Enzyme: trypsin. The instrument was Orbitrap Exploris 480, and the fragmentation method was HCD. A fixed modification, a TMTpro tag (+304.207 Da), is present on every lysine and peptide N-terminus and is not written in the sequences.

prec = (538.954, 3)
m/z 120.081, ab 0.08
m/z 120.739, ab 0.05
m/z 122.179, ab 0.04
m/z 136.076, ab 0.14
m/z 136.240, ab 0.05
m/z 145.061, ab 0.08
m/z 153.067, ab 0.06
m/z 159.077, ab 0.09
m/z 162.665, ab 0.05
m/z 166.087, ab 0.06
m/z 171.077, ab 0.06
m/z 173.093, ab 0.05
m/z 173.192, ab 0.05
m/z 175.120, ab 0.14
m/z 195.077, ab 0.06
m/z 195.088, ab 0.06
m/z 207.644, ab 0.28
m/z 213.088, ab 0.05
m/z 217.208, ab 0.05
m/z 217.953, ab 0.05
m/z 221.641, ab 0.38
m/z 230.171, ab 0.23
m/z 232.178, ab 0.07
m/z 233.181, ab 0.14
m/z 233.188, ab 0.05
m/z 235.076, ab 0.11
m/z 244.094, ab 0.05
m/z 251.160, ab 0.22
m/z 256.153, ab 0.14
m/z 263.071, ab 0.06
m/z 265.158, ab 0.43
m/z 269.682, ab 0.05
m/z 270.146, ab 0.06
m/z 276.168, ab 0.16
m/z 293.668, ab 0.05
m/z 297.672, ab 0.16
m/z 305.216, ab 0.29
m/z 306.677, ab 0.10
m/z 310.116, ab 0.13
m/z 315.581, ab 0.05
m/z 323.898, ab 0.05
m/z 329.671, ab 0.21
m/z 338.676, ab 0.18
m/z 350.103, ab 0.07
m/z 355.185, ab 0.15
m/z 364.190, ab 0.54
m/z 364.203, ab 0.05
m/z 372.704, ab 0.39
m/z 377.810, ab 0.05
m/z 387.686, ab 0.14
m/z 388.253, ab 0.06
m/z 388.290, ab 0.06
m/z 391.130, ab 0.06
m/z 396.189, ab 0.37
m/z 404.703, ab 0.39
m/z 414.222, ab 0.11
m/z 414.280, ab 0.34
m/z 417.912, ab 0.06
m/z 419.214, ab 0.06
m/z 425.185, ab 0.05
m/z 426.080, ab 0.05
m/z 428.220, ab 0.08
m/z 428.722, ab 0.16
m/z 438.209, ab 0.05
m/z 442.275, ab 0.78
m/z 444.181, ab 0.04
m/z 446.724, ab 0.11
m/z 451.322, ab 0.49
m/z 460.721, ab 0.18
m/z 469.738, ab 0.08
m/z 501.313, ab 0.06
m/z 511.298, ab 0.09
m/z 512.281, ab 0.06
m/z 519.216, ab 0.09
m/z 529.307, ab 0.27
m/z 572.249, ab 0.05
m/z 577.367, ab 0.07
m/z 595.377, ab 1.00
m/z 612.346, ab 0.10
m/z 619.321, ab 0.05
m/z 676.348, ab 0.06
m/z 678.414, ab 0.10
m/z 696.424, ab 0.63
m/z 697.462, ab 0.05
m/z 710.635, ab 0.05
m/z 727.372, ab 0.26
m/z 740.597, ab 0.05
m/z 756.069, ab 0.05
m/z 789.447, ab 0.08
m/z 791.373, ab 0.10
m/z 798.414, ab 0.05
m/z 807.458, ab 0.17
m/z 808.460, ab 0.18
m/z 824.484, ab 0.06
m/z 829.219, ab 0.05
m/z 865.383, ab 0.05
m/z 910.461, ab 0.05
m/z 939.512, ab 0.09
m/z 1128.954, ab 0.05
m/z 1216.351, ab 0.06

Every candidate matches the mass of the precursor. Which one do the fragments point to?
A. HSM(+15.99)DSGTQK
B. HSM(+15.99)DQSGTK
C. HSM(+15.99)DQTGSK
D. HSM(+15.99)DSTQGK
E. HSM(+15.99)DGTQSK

The answer is C, HSM(+15.99)DQTGSK. Count the b and y ions that match: 11 for A, 12 for B, 14 for C, 11 for D and 12 for E.

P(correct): 99%
Assignments: 595.377 y(3); 442.275 b(1); 696.424 y(4); 451.322 y(1); 265.158 b(2)++; 221.641 b(1)++; 396.189 b(4)++; 414.280 a(1); 305.216 whole tag; 529.307 b(2); 727.372 b(4)-CH4SO; 329.671 b(3)-H2O++; 338.676 b(3)++; 807.458 y(5)-NH3; 256.153 b(2)-H2O++; 235.076 int SM(+15.99); 678.414 y(4)-H2O; 791.373 b(4); 612.346 b(3)-CH4SO; 511.298 b(2)-H2O; 159.077 int TG; 939.512 y(6); 145.061 int GS; 350.103 int SM(+15.99)D; 577.367 y(3)-H2O; 824.484 y(5); 501.313 a(2); 391.130 int M(+15.99)DQ; 263.071 int M(+15.99)D; 676.348 b(3); 269.682 y(2)++; 244.094 int DQ